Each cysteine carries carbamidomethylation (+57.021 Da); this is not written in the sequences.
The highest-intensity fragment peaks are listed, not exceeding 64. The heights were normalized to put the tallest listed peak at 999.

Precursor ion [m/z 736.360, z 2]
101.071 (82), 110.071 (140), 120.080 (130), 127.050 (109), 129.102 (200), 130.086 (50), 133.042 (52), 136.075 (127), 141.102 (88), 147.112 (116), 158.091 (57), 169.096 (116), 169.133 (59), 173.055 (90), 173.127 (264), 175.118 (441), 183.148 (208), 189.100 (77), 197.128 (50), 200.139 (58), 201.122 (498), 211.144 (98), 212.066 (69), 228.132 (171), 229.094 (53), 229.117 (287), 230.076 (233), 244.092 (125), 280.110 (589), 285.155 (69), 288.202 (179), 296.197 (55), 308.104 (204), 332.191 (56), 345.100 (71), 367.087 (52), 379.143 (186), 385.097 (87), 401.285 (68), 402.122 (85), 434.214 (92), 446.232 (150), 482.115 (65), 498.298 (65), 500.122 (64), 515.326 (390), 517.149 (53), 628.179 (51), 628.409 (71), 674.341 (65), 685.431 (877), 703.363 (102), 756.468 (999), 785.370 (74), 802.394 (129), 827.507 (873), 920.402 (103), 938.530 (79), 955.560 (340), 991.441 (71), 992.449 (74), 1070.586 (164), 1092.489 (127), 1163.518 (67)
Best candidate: GDNDDQAAGINILR
Estimated probability: 0.99
Close rivals: none in contention
Formula: C59H98N20O24 | Theoretical neutral mass: 1470.7063 Da
Marked peaks: y1+ +R at 175.118 | y2+ +L at 288.202 | y3+ +I at 401.285 | y4+ +N at 515.326 | y5+ +I at 628.409 | y6+ +G at 685.431 | y7+ +A at 756.468 | y8+ +A at 827.507 | y9+ +Q at 955.560 | y10+ +D at 1070.586 | b2+ +GD at 173.055 | b4+ +ND at 402.122 | b5+ +D at 517.149 | y1-NH3+ at 158.091 | y4-NH3+ at 498.298 | y9-NH3+ at 938.530 | b4-NH3+ at 385.097 | b5-NH3+ at 500.122 | b6-NH3+ at 628.179 | internal IN-CO at 200.139 | internal IN at 228.132 | internal DN at 230.076 | internal DQ at 244.092 | internal GIN at 285.155 | internal DND at 345.100 | imm. Q at 101.071

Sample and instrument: Enzymatic digestion was performed using trypsin. The mass spectrometer used for acquisition was Q Exactive. Processing: isotope clusters collapsed and converted to charge 1; other peaks left as measured.